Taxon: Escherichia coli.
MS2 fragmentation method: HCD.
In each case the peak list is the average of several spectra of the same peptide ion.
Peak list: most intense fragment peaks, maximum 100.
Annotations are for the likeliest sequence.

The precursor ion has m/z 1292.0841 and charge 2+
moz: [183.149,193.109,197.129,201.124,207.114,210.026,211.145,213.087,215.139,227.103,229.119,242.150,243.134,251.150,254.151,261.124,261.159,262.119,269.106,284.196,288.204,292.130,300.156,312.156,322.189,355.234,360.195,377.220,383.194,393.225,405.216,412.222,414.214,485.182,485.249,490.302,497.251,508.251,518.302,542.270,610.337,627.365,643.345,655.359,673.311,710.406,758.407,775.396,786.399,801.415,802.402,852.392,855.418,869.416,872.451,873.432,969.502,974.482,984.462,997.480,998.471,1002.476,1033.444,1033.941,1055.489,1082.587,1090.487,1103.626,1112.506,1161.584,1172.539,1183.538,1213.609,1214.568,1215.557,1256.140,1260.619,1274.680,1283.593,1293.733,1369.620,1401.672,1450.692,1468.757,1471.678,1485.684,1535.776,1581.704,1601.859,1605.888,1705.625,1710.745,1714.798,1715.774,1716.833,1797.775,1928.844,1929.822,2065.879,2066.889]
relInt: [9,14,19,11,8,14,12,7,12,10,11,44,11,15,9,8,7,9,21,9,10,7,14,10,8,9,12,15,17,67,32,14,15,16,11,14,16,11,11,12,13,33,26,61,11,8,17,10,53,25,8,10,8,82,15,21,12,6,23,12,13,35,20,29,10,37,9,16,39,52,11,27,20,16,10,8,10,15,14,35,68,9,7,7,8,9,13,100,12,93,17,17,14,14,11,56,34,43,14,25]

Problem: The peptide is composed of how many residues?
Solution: Length: 23 residues.

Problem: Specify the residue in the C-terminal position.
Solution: R = arginine.

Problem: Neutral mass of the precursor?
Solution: First m/z − 1.00728, then × 2: 2582.154 Da.

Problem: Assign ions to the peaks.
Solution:
322.189  y2
393.225  y3
508.251  y4
869.416  y7
998.471  y8
1055.489  y9
1112.506  y10
1183.538  y11
1369.620  y12
1581.704  y14
1710.745  y15
1797.775  y16
1928.844  y17
2065.879  y18
1033.444  y18^2+
242.150  b3
405.216  b4
518.302  b5
655.359  b6
786.399  b7
873.432  b8
1002.476  b9
1214.568  b11
1471.678  b13
852.392  y7-NH3
855.418  b8-H2O
984.462  b9-H2O
377.220  a4
490.302  a5
627.365  a6
758.407  a7
974.482  a9
1283.593  precursor-NH3^2+
213.087  internal PD
227.103  internal EP
251.150  internal LH
261.124  internal PY
269.106  internal HM
414.214  internal YLH
485.182  internal HMSE
485.249  internal AYLH
1033.941  y18^2+ isotope
1215.557  b11 isotope
1929.822  y17 isotope
2066.889  y18 isotope

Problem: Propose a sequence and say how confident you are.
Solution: GIAYLHMSEPDWAGGEPYTDAFR
Confidence in the match: confident, 99%